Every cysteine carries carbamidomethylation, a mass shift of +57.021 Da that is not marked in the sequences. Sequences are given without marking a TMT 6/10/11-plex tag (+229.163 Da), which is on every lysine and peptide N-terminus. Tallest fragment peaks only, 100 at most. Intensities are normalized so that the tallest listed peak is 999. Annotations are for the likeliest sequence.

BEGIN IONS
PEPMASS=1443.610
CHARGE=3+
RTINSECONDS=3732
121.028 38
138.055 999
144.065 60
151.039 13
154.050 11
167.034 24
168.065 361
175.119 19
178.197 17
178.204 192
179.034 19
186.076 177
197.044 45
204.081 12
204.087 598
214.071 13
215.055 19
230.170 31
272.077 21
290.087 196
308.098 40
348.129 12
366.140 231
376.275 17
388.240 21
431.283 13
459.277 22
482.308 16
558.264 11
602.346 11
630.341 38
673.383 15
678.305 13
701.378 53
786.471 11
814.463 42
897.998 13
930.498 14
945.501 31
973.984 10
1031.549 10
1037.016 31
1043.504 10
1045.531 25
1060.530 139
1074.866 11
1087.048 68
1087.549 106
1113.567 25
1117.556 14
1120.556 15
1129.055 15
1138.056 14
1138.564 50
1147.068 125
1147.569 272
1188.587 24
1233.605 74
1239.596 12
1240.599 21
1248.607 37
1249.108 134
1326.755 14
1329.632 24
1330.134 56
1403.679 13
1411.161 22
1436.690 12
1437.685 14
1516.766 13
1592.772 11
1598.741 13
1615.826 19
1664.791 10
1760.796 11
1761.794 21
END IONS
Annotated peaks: 138.06 ox HexNAc fragment | 144.07 ox HexNAc fragment | 168.07 ox HexNAc-2H2O | 175.12 y1 | 186.08 ox HexNAc-H2O | 204.09 ox HexNAc | 230.17 cleaved tag | 290.09 ox NeuGc-H2O | 308.10 ox NeuGc | 366.14 ox HexHexNAc | 388.24 b2 | 431.28 a3 | 459.28 b3 | 602.35 a5 | 630.34 b5 | 673.38 a6 | 701.38 b6 | 786.47 a7 | 814.46 b7 | 945.50 b8 | 1043.50 b9-NH3 | 1045.53 Y0^2 | 1060.53 b9 | 1117.56 b10 | 1147.07 Y1^2 | 1147.57 Y1^2 iso1 | 1188.59 b11 | 1248.61 Y2^2 | 1249.11 Y2^2 iso1 | 1329.63 Y3^2 | 1330.13 Y3^2 iso1 | 1403.68 b13 | 1516.77 b14 | 1615.83 b15
First choice: GTAGNALMDGASQLVGEN(HexNAc4Hex5NeuGc2)R isolated at M+2 (probable)
PTMs: an N-glycan of composition HexNAc4Hex5NeuGc2 on N18; Molecular formula: C166[13C]4H281N32[15N]O94S; Theoretical neutral mass: 4325.8048 Da; Species: Mus musculus; Order not fixed by the main ion series: G1-T2, G4-N5, S12-Q13, G16-N18

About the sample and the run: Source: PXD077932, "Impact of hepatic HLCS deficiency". This sample is of Mus musculus origin. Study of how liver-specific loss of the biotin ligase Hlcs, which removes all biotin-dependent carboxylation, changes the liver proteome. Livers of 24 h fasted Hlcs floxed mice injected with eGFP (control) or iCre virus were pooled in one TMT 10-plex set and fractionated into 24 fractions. Conditions of this sample: run type: fraction series; material: liver; genotype: Hlcs floxed; time: 24 h fasted; tmt mix: eGFP-injected control and iCre-injected Hlcs liver knockout; fraction: 17. The enzyme used for digestion was trypsin. Instrument = Orbitrap Fusion Lumos; fragmentation = HCD.